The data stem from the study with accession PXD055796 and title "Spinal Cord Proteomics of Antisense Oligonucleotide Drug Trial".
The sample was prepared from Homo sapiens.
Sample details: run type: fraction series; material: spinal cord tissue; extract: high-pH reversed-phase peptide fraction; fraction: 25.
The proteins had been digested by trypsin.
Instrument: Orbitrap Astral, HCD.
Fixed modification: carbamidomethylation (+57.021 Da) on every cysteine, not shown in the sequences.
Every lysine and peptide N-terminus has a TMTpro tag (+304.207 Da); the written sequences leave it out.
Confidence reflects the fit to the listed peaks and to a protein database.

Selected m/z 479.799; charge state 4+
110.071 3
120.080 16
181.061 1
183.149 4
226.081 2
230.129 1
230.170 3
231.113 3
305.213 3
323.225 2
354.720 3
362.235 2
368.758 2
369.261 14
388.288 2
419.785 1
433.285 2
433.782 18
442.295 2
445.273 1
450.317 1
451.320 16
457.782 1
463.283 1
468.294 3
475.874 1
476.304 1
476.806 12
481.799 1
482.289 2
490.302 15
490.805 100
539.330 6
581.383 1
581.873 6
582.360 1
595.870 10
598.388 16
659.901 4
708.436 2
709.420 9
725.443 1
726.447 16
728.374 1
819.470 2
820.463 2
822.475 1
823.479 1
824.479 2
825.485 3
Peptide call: KENPLQFK
Estimated confidence: confident, 99%
Not ruled out: none
Monoisotopic mass: 1915.1713 Da
Explained intensity: 72%
Precursor neutral mass: 1915.167 Da
Interpreted peaks: 451.320 is y1 | 598.388 is y2 | 726.447 is y3 | 369.261 is b1(2+) | 433.782 is b2(2+) | 490.805 is b3(2+) | 539.330 is b4(2+) | 595.870 is b5(2+) | 659.901 is b6(2+) | 708.436 is y3-H2O | 709.420 is y3-NH3 | 481.799 is b3-H2O(2+) | 482.289 is b3-NH3(2+) | 120.080 is immonium F | 305.213 is intact tag